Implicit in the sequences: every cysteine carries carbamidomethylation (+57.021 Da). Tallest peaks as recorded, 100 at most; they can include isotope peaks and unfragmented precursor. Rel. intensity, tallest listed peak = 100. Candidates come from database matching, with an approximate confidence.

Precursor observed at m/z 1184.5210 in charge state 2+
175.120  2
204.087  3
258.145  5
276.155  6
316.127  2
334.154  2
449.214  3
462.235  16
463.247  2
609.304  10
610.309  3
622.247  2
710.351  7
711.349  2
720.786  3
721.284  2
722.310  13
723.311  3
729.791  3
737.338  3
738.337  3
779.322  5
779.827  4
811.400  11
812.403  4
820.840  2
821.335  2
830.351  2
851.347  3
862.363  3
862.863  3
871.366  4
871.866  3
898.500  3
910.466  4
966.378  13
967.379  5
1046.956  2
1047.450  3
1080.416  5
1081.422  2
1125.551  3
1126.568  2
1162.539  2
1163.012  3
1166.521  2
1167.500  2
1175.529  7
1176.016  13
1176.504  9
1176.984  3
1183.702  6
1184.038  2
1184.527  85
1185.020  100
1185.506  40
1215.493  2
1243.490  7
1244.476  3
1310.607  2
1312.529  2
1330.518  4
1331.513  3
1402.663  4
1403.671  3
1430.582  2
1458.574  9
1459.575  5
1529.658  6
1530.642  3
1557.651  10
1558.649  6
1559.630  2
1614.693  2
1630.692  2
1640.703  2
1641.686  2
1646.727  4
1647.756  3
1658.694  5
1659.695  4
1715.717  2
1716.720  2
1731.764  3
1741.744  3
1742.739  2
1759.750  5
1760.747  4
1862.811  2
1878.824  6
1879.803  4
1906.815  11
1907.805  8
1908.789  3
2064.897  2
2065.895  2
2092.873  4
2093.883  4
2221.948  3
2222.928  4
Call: RYETGDEDNYSQVTTFWEK, 0.99
Modifications: none; Precursor mass error: -0.7 ppm; Matched intensity: 79%; Backbone bonds with an ion: 14 of 18; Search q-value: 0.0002
Interpreted peaks:
276.16 y2
462.24 y3
609.30 y4
710.35 y5
811.40 y6
910.47 y7
1125.55 y9
1402.66 y11
1646.73 y13
449.21 b3
722.31 b6
851.35 b7
966.38 b8
1080.42 b9
1243.49 b10
622.25 b10(2+)
1330.52 b11
1458.57 b12
729.79 b12(2+)
1557.65 b13
779.32 b13(2+)
1658.69 b14
1759.75 b15
1906.82 b16
2092.87 b17
1046.96 b17(2+)
2221.95 b18
258.15 y2-H2O
720.79 b12-H2O(2+)
820.84 b14-H2O(2+)
1741.74 b15-H2O
871.37 b15-H2O(2+)
1215.49 a10
1430.58 a12
1529.66 a13
1630.69 a14
1878.82 a16
2064.90 a17
1175.53 parent-H2O(2+)
1176.02 parent-NH3(2+)
1184.53 parent(2+)
316.13 int(WE)
334.15 int(FW)
610.31 y4 M+1
711.35 y5 M+1
721.28 b12-H2O(2+) M+1
723.31 b6 M+1
779.83 b13(2+) M+1
812.40 y6 M+1
821.34 b14-H2O(2+) M+1
871.87 b15-H2O(2+) M+1
967.38 b8 M+1
1047.45 b17(2+) M+1
1081.42 b9 M+1
1185.02 parent(2+) M+1
1331.51 b11 M+1
1403.67 y11 M+1
1459.58 b12 M+1
1558.65 b13 M+1
1659.70 b14 M+1
1742.74 b15-H2O M+1
1760.75 b15 M+1
1907.81 b16 M+1
2065.90 a17 M+1
2093.88 b17 M+1

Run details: This sample is of Pocillopora acuta origin. The sample: material: whole larvae (pool of 10); time: stage 4 settler. The protease used was trypsin. Instrument: Q Exactive HF (fragmentation by HCD).